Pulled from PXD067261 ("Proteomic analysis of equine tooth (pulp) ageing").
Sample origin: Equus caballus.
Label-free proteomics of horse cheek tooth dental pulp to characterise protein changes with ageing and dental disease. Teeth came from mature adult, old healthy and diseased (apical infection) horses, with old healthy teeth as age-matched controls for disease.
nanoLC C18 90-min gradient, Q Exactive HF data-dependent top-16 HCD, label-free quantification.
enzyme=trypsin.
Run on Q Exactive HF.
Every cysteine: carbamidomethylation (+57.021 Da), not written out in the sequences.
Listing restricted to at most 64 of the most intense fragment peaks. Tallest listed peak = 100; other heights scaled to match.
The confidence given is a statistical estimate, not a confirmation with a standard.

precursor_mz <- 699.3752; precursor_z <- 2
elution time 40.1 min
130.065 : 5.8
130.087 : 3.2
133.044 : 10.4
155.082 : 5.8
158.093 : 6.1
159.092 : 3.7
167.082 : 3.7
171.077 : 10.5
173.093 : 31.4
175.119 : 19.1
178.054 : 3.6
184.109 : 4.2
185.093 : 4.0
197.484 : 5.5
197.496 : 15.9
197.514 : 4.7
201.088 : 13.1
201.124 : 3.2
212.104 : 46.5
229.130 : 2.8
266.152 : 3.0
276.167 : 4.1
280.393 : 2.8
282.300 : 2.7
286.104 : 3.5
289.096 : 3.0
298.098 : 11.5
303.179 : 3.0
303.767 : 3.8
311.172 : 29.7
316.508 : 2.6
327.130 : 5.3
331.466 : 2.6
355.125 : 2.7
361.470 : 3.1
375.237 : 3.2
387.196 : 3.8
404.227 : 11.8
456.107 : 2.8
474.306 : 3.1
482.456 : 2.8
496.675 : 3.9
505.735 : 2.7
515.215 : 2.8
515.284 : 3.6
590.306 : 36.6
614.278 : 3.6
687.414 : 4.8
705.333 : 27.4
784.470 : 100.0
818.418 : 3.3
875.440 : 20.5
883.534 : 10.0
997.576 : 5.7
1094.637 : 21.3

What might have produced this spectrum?
STDPNVPNVVVTR [99%]

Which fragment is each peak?
y7 784.470
int PNV 311.172
y10 1094.637
y1 175.119
b2-H2O 171.077
y8 883.534
y1-NH3 158.093
y9 997.576
int DPN 327.130
y6 687.414
y2 276.167
b6 614.278
b3-H2O 286.104
y3 375.237
y4 474.306
b5 515.215

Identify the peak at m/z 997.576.
m/z 997.576 is identified as y9, representing the last 9 residues (NVPNVVVTR), charge 1+.

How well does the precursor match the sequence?
Since the calculated m/z is 699.3728, the error works out to +3.4 ppm.

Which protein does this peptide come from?
Rho GDP-dissociation inhibitor 1 (ARHGDIA, F6W039), residues 163 to 175.

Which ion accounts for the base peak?
The peak at m/z 784.470 is the ion y7, which here means the last 7 residues (PNVVVTR), charge 1+.